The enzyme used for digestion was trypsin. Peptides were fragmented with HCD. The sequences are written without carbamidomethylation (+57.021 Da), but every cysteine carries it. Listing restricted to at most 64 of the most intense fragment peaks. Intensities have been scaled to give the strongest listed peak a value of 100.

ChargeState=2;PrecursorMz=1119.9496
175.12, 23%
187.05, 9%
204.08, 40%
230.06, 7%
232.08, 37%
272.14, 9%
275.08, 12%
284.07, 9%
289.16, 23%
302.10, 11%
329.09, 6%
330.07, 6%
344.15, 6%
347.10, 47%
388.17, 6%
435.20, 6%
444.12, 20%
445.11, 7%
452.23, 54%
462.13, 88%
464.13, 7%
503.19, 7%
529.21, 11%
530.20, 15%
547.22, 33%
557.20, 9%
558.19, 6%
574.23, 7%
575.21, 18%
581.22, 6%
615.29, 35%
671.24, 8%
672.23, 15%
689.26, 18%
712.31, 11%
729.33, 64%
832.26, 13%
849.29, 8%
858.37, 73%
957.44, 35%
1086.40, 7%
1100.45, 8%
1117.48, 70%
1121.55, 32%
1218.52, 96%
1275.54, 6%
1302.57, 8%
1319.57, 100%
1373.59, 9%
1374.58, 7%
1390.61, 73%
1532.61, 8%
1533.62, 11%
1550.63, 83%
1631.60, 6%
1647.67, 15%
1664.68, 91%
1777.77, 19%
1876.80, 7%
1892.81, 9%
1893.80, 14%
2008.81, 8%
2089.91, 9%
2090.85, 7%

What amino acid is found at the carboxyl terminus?
Arginine, i.e. R.

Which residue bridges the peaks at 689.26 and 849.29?
A gap of 160.03 fits cysteine (C) with carbamidomethylation, residue mass 160.03.

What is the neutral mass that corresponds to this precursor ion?
Computed: 2237.885 Da. Method: (m/z − 1.00728) × 2.

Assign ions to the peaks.
y1 = 175.12, y2 = 289.16, y3 = 452.23, y4 = 615.29, y5 = 729.33, y6 = 858.37, y7 = 957.44, y8 = 1117.48, y9 = 1218.52, y10 = 1319.57, y11 = 1390.61, y12 = 1550.63, y13 = 1664.68, y14 = 1777.77, b2 = 232.08, b3 = 347.10, b4 = 462.13, b5 = 575.21, b6 = 689.26, b7 = 849.29, y2-17 = 272.14, y3-17 = 435.20, y5-17 = 712.31, y8-17 = 1100.45, y11-17 = 1373.59, y12-17 = 1533.62, y13-17 = 1647.67, b3-18 = 329.09, b4-18 = 444.12, b5-18 = 557.20, b6-18 = 671.24, b6-17 = 672.23, b7-17 = 832.26, a2 = 204.08, a5 = 547.22, internal-NC = 275.08, internal-ADD = 302.10, internal-DDL = 344.15, internal-LNC = 388.17, internal-DLNC = 503.19

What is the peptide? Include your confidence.
CADDLNCATTCVENYYNR, 99%

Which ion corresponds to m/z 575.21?
The signal at m/z 575.21 corresponds to b5, namely the first 5 residues (CADDL), charge 1+.

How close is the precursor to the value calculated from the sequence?
The m/z should be 1119.9461 in theory, so the error is +3.1 ppm.

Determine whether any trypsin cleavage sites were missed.
None present.

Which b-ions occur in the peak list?
b2, b3, b4, b5, b6 and b7.